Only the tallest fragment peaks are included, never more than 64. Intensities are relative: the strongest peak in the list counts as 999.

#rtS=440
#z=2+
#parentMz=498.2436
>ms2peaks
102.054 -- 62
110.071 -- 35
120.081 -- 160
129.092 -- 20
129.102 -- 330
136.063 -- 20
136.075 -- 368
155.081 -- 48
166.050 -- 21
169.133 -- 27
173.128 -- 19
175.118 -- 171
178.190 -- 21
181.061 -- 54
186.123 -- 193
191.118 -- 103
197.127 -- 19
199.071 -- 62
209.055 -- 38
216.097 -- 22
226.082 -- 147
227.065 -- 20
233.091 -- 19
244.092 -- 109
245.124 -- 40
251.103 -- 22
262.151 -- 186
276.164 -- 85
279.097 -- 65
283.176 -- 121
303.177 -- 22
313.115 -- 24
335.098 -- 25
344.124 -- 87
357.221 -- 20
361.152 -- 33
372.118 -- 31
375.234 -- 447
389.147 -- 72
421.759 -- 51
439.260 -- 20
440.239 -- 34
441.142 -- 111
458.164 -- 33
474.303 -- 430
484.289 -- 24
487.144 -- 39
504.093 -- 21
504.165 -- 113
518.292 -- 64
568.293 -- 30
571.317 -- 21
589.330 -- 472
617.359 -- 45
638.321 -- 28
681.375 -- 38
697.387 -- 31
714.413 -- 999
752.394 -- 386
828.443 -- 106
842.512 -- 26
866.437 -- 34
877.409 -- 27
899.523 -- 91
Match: ENYDVLSR
Estimated confidence: very strong, 99%
Alternative assignments: none in contention
Elemental formula: C42H66N12O16 | Matched intensity: 47% | Cleavages seen: 7 of 7 | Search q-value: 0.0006 | Precursor neutral mass: 994.473 Da | Order not fixed by the main ion series: none
Peak annotations:
102.054,a1
136.075,imm Y
175.118,y1
216.097,a2
226.082,b2-H2O
227.065,b2-NH3
244.092,b2
245.124,y2-NH3
251.103,internal-YD-CO
262.151,y2
279.097,internal-YD
357.221,y3-H2O
375.234,y3
389.147,b3-H2O
474.303,y4
571.317,y5-H2O
589.330,y5
752.394,y6
866.437,y7

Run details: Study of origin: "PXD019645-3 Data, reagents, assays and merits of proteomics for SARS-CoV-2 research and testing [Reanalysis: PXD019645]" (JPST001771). The sample: material: cells. Digestion: trypsin. Source instrument: Orbitrap Fusion Lumos.